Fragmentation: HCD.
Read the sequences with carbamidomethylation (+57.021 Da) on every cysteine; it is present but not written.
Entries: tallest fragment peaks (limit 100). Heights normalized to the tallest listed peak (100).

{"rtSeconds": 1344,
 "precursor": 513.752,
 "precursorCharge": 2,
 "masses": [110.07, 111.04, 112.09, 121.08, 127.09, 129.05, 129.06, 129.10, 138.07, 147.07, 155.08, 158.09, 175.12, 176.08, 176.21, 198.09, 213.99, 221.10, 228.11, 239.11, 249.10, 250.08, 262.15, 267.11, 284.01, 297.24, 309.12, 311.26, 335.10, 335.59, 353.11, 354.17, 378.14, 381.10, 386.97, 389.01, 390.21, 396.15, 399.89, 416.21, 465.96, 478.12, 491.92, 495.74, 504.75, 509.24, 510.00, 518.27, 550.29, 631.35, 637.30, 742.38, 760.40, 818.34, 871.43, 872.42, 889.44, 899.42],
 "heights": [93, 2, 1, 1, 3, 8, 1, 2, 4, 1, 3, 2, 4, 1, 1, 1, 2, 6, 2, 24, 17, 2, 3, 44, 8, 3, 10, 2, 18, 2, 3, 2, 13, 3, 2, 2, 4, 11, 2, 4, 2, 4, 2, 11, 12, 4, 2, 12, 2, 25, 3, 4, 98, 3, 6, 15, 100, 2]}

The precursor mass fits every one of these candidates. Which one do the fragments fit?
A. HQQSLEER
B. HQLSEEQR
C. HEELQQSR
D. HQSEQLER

Selected: C, HEELQQSR. Matched b and y ion counts: 2 for A, 2 for B, 11 for C and 2 for D.

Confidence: 0.99
Fragment annotation:
110.07: imm. H
112.09: imm. R-NH3
158.09: y1-NH3
175.12: y1
239.11: a2
249.10: b2-H2O
262.15: y2
267.11: b2
378.14: b3-H2O
390.21: y3
396.15: b3
504.75: precursor-H2O²⁺
509.24: b4
518.27: y4
631.35: y5
637.30: b5
742.38: y6-H2O
760.40: y6
871.43: y7-H2O
872.42: y7-NH3
889.44: y7